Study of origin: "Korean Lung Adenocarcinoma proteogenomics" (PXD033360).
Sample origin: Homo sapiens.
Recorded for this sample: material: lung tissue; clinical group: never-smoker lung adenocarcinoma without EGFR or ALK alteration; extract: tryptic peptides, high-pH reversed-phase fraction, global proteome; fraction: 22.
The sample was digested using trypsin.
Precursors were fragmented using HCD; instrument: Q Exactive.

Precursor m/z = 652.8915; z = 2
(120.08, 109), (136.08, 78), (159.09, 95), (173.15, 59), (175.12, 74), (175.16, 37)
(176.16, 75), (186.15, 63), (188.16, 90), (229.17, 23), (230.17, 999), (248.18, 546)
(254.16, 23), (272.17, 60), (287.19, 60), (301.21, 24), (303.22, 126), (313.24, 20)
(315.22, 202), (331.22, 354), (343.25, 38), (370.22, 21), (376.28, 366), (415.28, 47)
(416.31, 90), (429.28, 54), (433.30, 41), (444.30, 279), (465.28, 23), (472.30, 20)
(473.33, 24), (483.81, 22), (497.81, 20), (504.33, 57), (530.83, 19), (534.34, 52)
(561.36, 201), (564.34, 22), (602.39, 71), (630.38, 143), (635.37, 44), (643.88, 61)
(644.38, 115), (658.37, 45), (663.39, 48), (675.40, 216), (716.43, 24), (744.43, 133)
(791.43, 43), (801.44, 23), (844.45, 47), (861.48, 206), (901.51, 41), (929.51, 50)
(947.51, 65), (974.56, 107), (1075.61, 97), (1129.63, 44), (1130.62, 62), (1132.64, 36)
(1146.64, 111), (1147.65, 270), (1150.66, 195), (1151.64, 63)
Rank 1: (tmt)-TLWNGQK(tmt) - 99%
Modifications: a TMT 6/10/11-plex tag on the N-terminus and a TMT 6/10/11-plex tag on K7; Calculated mass: 1303.7654 Da; Explained intensity: 56%; Neutral mass: 1303.768 Da; Residues the ladder does not order: none
Peak annotations: 159.09 immonium W, 230.17 cleaved tag, 303.22 a1, 331.22 b1, 376.28 y1, 416.31 a2, 444.30 b2, 504.33 y2, 561.36 y3, 602.39 a3, 630.38 b3, 643.88 p-H2O^2, 644.38 p-NH3^2, 658.37 y4-NH3, 675.40 y4, 716.43 a4, 744.43 b4, 801.44 b5, 844.45 y5-NH3, 861.48 y5, 901.51 a6, 929.51 b6, 974.56 y6